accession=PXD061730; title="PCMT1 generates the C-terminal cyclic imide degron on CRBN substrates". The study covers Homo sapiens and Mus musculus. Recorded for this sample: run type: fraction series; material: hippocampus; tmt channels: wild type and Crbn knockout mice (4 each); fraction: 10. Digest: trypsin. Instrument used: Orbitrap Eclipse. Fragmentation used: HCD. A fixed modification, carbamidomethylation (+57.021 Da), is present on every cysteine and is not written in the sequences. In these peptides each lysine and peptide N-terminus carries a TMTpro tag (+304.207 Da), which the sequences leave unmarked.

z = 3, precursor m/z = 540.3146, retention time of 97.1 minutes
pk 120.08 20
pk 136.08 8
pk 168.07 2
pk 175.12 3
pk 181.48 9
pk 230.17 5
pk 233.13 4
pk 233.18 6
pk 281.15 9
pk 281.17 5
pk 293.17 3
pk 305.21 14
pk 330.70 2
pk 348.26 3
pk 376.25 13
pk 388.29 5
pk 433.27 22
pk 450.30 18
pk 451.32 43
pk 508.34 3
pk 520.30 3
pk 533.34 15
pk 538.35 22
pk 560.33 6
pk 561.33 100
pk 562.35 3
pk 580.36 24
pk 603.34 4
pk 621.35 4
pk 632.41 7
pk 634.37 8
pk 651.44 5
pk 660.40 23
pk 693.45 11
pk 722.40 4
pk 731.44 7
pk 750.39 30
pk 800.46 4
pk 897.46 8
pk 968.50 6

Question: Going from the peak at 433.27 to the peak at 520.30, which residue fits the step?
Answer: The difference is 87.03, which corresponds to serine (S), residue mass 87.03.

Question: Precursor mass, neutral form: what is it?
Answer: 1617.922 Da, the result of (m/z minus 1.00728) times 3.

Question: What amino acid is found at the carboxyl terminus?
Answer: It is lysine (K).

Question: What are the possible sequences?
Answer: QSTEFAISK
Estimated probability: 0.99

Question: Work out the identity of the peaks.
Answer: y1 (451.32) | y2 (538.35) | y3 (651.44) | b1 (433.27) | b2 (520.30) | b3 (621.35) | b4 (750.39) | b5 (897.46) | b6 (968.50) | b3-H2O (603.34) | a4 (722.40) | immonium F (120.08) | cleaved tag (305.21)

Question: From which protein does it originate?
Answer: Myotubularin-related protein 10 (MTMR10, Q9NXD2, Homo sapiens), residues 514 to 522 (shared; other genes: 1).

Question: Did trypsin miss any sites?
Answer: No, none.